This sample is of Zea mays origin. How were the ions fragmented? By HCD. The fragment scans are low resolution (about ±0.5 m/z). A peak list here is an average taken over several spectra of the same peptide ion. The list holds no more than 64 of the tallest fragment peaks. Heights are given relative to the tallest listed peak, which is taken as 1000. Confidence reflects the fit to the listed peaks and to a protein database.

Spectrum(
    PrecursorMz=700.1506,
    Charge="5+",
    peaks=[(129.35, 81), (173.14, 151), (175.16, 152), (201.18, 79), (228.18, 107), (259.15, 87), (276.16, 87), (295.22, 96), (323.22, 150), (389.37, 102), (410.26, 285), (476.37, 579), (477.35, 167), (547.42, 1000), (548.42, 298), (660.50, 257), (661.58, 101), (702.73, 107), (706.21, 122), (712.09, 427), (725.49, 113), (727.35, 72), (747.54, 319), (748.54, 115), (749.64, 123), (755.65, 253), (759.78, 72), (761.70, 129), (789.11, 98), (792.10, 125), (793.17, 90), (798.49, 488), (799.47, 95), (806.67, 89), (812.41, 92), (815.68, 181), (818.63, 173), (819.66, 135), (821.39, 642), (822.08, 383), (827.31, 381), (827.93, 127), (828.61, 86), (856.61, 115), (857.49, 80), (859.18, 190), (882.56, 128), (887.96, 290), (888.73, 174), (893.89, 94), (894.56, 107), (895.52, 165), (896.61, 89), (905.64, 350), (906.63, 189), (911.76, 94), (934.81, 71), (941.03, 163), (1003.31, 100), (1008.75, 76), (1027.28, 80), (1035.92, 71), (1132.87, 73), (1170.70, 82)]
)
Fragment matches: 175.16 [y1 +R] | 276.16 [y2 +T] | 389.37 [y3 +L] | 476.37 [y4 +S] | 547.42 [y5 +A] | 660.50 [y6 +L] | 747.54 [y7 +S] | 818.63 [y8 +A] | 905.64 [y9 +S] | 323.22 [b4] | 410.26 [b5 +S] | 725.49 [b8 +PFA] | 895.52 [b10 +VA] | 1008.75 [b11 +I] | 1003.31 [b19++] | 712.09 [b20+++ +Q] | 1132.87 [b21++ +M] | 798.49 [b22+++ +Q] | 827.31 [b23+++ +S] | 295.22 [a4] | 477.35 [y4 isotope] | 661.58 [y6 isotope] | 748.54 [y7 isotope] | 896.61 [b10 isotope] | 906.63 [y9 isotope]
Putative IDs:
1. GGAHSPFAVAISEEERHTQQMQSISASLASLTR - 0.99
Modified residues: none | Share of listed intensity explained: 52%